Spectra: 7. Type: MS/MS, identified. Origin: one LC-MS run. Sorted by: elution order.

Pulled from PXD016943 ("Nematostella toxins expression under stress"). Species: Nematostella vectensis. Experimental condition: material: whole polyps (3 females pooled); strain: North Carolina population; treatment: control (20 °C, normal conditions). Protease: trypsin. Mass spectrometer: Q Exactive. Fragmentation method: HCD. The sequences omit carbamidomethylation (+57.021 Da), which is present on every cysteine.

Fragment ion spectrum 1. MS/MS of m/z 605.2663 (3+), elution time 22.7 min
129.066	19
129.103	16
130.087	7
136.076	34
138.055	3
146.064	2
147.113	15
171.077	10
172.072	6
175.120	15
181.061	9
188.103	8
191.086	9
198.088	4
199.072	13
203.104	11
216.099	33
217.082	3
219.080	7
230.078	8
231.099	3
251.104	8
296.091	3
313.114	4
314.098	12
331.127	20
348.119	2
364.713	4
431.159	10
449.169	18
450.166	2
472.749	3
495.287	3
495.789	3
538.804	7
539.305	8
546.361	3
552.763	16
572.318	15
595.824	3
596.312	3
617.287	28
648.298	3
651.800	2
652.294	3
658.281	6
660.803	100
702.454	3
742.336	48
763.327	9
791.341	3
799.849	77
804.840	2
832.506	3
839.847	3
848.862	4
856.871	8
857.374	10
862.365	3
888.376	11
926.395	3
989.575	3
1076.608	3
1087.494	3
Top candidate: TNDYSECSERPAQTR
Est. probability: 0.99
Mods: only the fixed ones
Precursor mass error: +4.1 ppm
Matched intensity: 67%
Backbone bonds with an ion: 10 of 14
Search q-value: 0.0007
Taxon: Nematostella vectensis
Labelled peaks: 660.803 [y11 2+] | 799.849 [y13 2+] | 742.336 [y12 2+] | 136.076 [imm. Y] | 216.099 [b2] | 617.287 [y10 2+] | 331.127 [b3] | 552.763 [y9 2+] | 175.120 [y1] | 572.318 [y5] | 199.072 [b2-NH3] | 314.098 [b3-NH3] | 857.374 [y14 2+ iso1] | 856.871 [y14 2+] | 230.078 [internal ND] | 188.103 [a2] | 251.104 [internal YS] | 364.713 [y6 2+] | 198.088 [b2-H2O] | 313.114 [b3-H2O] | 472.749 [y8 2+] | 652.294 [y11-NH3 2+] | 791.341 [y13-NH3 2+] | 1087.494 [y9-NH3] | 217.082 [internal SE] | 651.800 [y11-H2O 2+]

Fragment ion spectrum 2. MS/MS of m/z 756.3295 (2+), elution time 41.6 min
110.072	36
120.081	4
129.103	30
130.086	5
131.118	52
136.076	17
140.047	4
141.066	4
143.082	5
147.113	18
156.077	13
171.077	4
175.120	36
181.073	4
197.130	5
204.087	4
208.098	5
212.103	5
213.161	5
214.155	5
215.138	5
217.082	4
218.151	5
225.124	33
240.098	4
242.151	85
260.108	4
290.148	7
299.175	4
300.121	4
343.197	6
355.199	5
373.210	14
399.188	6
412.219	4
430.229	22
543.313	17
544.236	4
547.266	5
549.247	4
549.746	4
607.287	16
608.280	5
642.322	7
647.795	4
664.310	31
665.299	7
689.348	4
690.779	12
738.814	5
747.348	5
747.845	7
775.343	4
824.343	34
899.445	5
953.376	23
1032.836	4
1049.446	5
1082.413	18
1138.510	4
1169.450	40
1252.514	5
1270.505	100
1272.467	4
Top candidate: LQTSEECGPGYDR
Est. probability: 0.99
Mods: only the fixed ones
Precursor mass error: +5.7 ppm
Matched intensity: 59%
Backbone bonds with an ion: 9 of 12
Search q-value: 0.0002
Taxon: Nematostella vectensis
Labelled peaks: 1270.505 [y11] | 242.151 [b2] | 1169.450 [y10] | 175.120 [y1] | 824.343 [y7] | 225.124 [b2-NH3] | 664.310 [y6] | 953.376 [y8] | 430.229 [b4] | 1082.413 [y9] | 136.076 [imm. Y] | 607.287 [y5] | 690.779 [y12-H2O 2+] | 290.148 [y2] | 343.197 [b3] | 1252.514 [y11-H2O] | 214.155 [a2] | 212.103 [internal GPG] | 412.219 [b4-H2O] | 217.082 [internal SE]

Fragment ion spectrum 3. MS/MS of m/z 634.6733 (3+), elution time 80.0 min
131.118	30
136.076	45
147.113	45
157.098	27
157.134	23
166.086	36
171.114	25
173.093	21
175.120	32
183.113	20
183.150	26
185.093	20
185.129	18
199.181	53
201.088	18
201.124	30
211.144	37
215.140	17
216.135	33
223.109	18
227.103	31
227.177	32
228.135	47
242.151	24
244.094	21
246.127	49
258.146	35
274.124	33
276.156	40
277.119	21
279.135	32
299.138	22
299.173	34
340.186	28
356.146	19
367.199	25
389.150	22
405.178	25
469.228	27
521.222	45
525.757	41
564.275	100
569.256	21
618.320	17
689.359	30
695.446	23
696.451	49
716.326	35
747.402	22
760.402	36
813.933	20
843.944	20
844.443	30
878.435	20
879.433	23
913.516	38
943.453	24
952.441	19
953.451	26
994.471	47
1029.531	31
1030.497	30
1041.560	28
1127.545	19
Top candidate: SKALQDLSADLAAARDEK
Est. probability: 0.90
Mods: none
Precursor mass error: +6.6 ppm
Matched intensity: 20%
Backbone bonds with an ion: 7 of 17
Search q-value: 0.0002
Taxon: Nematostella vectensis
Labelled peaks: 147.113 [y1] | 276.156 [y2] | 760.402 [y7] | 258.146 [y2-H2O] | 216.135 [b2] | 1029.531 [b10] | 689.359 [y6] | 844.443 [y16 2+ iso1] | 747.402 [b15-H2O 2+] | 843.944 [y16 2+] | 813.933 [b16 2+] | 878.435 [b17 2+] | 618.320 [y5]

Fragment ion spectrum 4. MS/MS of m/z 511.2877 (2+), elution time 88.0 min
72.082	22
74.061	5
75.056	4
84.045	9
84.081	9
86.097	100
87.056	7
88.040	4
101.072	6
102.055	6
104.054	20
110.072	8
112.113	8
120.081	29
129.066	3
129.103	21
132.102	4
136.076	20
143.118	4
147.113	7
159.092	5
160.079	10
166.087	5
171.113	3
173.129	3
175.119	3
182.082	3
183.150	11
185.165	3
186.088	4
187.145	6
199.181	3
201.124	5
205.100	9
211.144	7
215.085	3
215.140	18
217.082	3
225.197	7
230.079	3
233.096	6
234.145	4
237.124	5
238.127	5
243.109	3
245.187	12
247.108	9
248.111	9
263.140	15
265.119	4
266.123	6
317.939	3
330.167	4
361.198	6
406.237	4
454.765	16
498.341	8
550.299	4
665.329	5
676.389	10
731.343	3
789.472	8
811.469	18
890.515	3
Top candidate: MTISEIISK
Est. probability: 0.99
Mods: none
Precursor mass error: +8.1 ppm
Matched intensity: 39%
Backbone bonds with an ion: 5 of 8
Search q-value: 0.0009
Taxon: Nematostella vectensis
Labelled peaks: 86.097 [imm. L/I] | 129.103 [y1-H2O] | 104.054 [imm. M] | 676.389 [y6] | 84.081 [imm. K-NH3] | 205.100 [a2] | 84.045 [imm. E-H2O] | 789.472 [y7] | 147.113 [y1] | 233.096 [b2] | 102.055 [imm. E] | 74.061 [imm. T] | 330.167 [internal ISE] | 234.145 [y2] | 890.515 [y8] | 215.085 [b2-H2O]

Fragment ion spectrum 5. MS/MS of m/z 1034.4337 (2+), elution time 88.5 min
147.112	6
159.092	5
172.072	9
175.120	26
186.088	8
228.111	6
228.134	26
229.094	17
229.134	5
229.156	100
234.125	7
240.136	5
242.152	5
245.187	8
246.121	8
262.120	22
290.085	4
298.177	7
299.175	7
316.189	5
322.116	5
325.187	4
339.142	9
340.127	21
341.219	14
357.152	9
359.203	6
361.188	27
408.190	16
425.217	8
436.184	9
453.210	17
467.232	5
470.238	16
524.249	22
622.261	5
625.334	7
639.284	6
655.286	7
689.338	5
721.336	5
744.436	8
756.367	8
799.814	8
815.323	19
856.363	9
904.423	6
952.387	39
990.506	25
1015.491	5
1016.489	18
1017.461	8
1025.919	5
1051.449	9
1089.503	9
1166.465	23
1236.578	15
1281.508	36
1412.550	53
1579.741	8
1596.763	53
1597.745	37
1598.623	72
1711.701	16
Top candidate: GNGQIWMDDVHCMGYER
Est. probability: 0.99
Mods: only the fixed ones
Precursor mass error: +6.4 ppm
Matched intensity: 48%
Backbone bonds with an ion: 14 of 16
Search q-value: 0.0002
Labelled peaks: 1598.623 [y12] | 1412.550 [y11] | 952.387 [y7] | 1281.508 [y10] | 175.120 [y1] | 1166.465 [y9] | 524.249 [y4] | 340.127 [b4-NH3] | 815.323 [y6] | 453.210 [b5-NH3] | 229.094 [b3] | 470.238 [b5] | 1711.701 [y13] | 339.142 [b4-H2O] | 172.072 [b2] | 1051.449 [y8] | 357.152 [b4] | 856.363 [y13 2+] | 799.814 [y12 2+] | 186.088 [internal GQ] | 655.286 [y5] | 299.175 [internal GQI] | 639.284 [b6-NH3] | 1025.919 [precursor-NH3 2+] | 467.232 [y3] | 242.152 [internal QI] | 159.092 [imm. W]

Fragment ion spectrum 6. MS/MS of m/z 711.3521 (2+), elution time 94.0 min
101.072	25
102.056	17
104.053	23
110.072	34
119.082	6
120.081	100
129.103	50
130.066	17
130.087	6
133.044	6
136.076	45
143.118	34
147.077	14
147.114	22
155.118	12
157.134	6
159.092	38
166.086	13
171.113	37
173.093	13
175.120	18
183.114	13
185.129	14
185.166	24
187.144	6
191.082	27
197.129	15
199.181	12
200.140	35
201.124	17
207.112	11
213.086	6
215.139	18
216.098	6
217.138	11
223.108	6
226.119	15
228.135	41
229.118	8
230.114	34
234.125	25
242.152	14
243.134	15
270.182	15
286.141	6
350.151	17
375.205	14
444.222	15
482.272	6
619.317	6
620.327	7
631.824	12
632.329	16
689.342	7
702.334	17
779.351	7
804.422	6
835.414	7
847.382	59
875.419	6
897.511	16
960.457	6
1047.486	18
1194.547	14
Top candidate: NLFSIPEESETR
Est. probability: 0.90
Mods: none
Precursor mass error: +4.4 ppm
Matched intensity: 27%
Backbone bonds with an ion: 5 of 11
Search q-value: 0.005
Taxon: Nematostella vectensis
Labelled peaks: 120.081 [imm. F] | 847.382 [y7] | 228.135 [b2] | 200.140 [a2] | 1047.486 [y9] | 175.120 [y1] | 102.056 [imm. E] | 444.222 [b4-H2O] | 375.205 [b3] | 960.457 [y8]

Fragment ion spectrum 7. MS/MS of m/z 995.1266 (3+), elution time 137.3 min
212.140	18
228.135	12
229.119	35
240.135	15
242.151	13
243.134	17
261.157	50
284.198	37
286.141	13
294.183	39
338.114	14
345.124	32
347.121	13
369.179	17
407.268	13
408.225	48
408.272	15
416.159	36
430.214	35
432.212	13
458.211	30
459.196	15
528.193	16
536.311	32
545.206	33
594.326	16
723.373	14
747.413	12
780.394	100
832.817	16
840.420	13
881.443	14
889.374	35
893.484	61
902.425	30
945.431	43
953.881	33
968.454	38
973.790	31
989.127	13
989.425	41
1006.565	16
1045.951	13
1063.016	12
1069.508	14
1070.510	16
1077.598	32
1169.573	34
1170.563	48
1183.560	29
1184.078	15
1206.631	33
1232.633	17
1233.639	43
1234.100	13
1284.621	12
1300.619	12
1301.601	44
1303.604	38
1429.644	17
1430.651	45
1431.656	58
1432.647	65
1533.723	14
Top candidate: YDHEQEEEM[Oxidation]RDWIEALLGESVFGGK
Est. probability: 0.95
Mods: oxidation on M9
Precursor mass error: +8.0 ppm
Matched intensity: 40%
Backbone bonds with an ion: 13 of 24
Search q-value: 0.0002
Taxon: Nematostella vectensis
Labelled peaks: 780.394 [y8] | 893.484 [y9] | 261.157 [y3] | 408.225 [y4] | 989.425 [precursor-NH3 3+] | 284.198 [internal LLG] | 416.159 [b3] | 889.374 [b13 2+] | 953.881 [b14 2+] | 545.206 [b4] | 1206.631 [y12] | 1077.598 [y11] | 973.790 [precursor-CH4SO 3+] | 902.425 [y23 3+] | 594.326 [y6] | 1006.565 [y10] | 832.817 [b12 2+] | 723.373 [y7] | 989.127 [precursor-H2O 3+] | 1045.951 [b16 2+] | 1284.621 [y22 2+]